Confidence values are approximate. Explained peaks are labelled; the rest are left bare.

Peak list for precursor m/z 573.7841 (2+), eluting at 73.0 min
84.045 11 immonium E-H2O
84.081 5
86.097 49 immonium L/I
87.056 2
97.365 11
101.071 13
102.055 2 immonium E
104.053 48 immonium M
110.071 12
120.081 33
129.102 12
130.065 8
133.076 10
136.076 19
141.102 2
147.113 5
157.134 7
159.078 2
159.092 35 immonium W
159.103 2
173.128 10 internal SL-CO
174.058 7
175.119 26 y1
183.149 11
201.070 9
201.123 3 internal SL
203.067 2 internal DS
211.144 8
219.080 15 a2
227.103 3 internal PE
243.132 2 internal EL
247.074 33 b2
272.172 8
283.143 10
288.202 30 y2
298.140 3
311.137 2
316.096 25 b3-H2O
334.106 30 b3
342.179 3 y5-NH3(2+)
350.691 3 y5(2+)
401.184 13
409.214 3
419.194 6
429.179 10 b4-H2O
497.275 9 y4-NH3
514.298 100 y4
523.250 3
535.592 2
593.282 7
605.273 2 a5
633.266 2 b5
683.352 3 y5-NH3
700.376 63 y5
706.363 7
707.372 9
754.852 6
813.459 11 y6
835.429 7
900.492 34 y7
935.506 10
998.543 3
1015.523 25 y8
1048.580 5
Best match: MDSLWPELR
Match confidence: almost certain
Formula: C51H79N13O15S
Calculated monoisotopic mass: 1145.5539 Da
Share of listed intensity explained: 67%
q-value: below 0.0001
Protein match: Protein translocase subunit SecD (secD, A1B1X3)
Organism: Paracoccus denitrificans

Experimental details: Sample source (organism): Paracoccus denitrificans SD1. Recorded for this sample: material: cells. Peptides were generated by digestion with trypsin. The instrument in this experiment was Orbitrap Exploris 480; ions were fragmented by HCD.